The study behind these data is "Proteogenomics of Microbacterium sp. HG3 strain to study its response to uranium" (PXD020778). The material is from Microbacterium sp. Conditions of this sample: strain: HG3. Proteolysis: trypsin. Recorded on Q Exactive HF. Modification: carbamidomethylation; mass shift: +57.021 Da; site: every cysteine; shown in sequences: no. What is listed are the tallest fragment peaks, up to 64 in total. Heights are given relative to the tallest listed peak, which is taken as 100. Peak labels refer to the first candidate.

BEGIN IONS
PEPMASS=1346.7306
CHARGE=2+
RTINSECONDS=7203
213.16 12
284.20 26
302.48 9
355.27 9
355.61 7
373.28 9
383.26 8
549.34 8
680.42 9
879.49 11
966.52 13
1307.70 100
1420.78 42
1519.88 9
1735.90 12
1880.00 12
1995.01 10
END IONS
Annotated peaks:
373.28	y(3) +LLK
879.49	y(9)
966.52	y(10) +S
1307.70	y(13) +PML
1420.78	y(14) +L
1519.88	y(15) +V
1735.90	y(17) +DT
1880.00	y(19) +GS
1995.01	y(20) +D
213.16	b(2) +VL
284.20	b(3) +A
383.26	b(4) +V
355.27	y(3)-H2O
Candidates:
1. VLAVTTLDGSDTVLPMLSAGASGYLLK [high]
Mods: none
Formula: C120H202N28O39S
Precursor mass error: +2.3 ppm
Stretches of unproven order: V1-L2, T5-L7, G9-S10, D11-T12, P15-L17, A19-Y24, L25-K27